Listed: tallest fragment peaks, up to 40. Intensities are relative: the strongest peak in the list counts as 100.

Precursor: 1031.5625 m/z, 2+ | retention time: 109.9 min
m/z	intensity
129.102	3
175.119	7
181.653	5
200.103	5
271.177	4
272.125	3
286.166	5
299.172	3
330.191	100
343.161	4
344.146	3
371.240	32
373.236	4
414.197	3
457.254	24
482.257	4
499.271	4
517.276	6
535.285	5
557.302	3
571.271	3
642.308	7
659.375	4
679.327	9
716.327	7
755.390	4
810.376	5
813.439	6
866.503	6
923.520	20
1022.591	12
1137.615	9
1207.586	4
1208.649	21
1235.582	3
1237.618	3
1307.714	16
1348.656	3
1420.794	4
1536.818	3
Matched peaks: y1 = 175.119 | b3 = 200.103 | a4 = 271.177 | internal GVD = 272.125 | b4 = 299.172 | internal AGVD = 343.161 | internal DLD = 344.146 | y3 = 371.240 | b5 = 414.197 | y5 = 557.302 | b7 = 642.308 | b8 = 755.390 | y8 = 866.503 | y9 = 923.520 | y10 = 1022.591 | y11 = 1137.615 | y12 = 1208.649 | y13 = 1307.714 | y14 = 1420.794
Peptide: AAGVDLDIVADVGPVIADPVR, 99%
Elemental formula: C91H152N24O30 | Protein match: Uroporphyrinogen decarboxylase (hemE, P9WFE1) | Protein positions: 86-106 | Taxon: Mycobacterium tuberculosis | Measured neutral mass: 2061.110 Da

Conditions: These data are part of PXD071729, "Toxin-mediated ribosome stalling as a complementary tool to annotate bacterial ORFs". The sample was obtained from Mycobacterium tuberculosis H37Rv. The protein sample was treated with trypsin for digestion. The instrument in this experiment was Orbitrap Eclipse.